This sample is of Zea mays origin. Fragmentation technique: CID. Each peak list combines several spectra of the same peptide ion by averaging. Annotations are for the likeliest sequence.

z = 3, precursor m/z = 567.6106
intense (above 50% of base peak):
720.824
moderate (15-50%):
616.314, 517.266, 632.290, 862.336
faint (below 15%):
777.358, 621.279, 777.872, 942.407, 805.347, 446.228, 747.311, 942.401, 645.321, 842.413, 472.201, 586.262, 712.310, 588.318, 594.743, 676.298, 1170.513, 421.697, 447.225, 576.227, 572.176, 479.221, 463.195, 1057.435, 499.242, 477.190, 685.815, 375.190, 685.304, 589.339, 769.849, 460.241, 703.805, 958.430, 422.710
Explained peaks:
y5+: 645.321
y6+: 805.347
y7+: 942.407
y8+: 1057.435
y10++: 621.279
y11++: 685.304
y12++: 720.824
y13++: 777.358
b4+: 460.241
b10+: 1170.513
y7-NH3++: 463.195
y11-H2O++: 676.298
y12-NH3++: 712.310
y11++ isotope: 685.815
y13++ isotope: 777.872
Candidate peptides: {"FIAQALDHC(+57.02)NLENR": "99%"}
Formula: C72H113N23O23S | Explained intensity: 48% | Bonds covered: 9 of 13